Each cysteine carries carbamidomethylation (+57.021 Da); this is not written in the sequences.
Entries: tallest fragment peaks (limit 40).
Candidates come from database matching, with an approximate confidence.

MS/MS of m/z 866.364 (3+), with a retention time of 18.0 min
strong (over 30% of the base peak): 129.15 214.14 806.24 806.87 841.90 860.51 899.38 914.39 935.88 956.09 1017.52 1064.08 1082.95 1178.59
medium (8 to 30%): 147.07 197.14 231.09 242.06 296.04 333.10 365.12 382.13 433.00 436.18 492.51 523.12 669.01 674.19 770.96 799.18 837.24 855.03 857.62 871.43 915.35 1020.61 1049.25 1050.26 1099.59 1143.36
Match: SDTEMYESNPEKHPDYPDEWK (0.99)
Modifications: none; Molecular formula: C113H157N27O42S; Theoretical neutral mass: 2596.0700 Da; From protein: Uncharacterized protein CG7065 (CG7065, Q7YZA2)
Explained peaks:
147.07	y(1)
333.10	y(2)
433.00	b(4)
674.19	y(5)
770.96	y(12)^2
799.18	y(19)^3
837.24	y(6)
860.51	precursor-18^3
871.43	y(14)^2
935.88	y(15)^2
1017.52	y(16)^2
1049.25	y(8)
1082.95	y(17)^2

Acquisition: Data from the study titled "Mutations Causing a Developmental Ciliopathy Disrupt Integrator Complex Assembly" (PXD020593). Species listed for the study: Drosophila melanogaster and Homo sapiens. Experimental condition: strain: S2. Digestion was done with trypsin. Data were collected on Orbitrap Fusion. The fragment scans are low resolution (about ±0.5 m/z).